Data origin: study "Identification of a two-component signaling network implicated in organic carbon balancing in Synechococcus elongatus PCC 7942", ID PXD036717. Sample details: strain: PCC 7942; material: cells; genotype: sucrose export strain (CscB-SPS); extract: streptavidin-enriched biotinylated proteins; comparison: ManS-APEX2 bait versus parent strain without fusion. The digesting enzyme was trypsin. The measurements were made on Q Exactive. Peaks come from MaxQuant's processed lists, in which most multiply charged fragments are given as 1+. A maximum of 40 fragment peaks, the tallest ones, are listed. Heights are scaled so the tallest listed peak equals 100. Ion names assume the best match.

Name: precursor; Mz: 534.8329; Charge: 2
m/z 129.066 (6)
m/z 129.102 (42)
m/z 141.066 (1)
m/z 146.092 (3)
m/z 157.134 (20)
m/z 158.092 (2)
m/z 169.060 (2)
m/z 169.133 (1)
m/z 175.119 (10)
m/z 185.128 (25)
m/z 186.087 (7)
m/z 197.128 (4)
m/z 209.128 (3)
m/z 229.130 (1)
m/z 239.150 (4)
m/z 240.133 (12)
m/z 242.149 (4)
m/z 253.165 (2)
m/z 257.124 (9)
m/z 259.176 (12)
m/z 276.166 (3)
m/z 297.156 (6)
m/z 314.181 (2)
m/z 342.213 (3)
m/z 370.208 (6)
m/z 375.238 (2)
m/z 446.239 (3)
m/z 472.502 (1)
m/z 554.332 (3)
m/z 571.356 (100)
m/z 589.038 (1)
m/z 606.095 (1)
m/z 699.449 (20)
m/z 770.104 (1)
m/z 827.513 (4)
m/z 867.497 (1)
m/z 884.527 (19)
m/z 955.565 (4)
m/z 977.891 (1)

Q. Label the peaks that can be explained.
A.
m/z 175.119: y1+
m/z 276.166: y2+
m/z 375.238: y3+
m/z 571.356: y5+
m/z 699.449: y6+
m/z 827.513: y7+
m/z 884.527: y8+
m/z 955.565: y9+
m/z 185.128: b2+
m/z 242.149: b3+
m/z 370.208: b4+
m/z 158.092: y1-NH3+
m/z 554.332: y5-NH3+
m/z 867.497: y8-NH3+
m/z 157.134: a2+
m/z 342.213: a4+
m/z 129.066: int(AG)
m/z 169.133: int(PV-CO)
m/z 186.087: int(GQ)
m/z 197.128: int(PV)
m/z 257.124: int(AGQ)
m/z 314.181: int(GQK)

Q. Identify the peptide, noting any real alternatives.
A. IAGQKPVVTR
Assignment confidence: fairly confident, 90%
Competing matches: none close

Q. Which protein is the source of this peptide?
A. Large ribosomal subunit protein uL5 (rplE, Q31L19), residues 59 to 68.

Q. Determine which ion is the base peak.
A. The signal at m/z 571.356 corresponds to y5+, namely the last 5 residues (PVVTR), charge 1+.

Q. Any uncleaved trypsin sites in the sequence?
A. None.

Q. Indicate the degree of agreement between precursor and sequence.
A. m/z calculated: 534.8298. Resulting error: +5.7 ppm.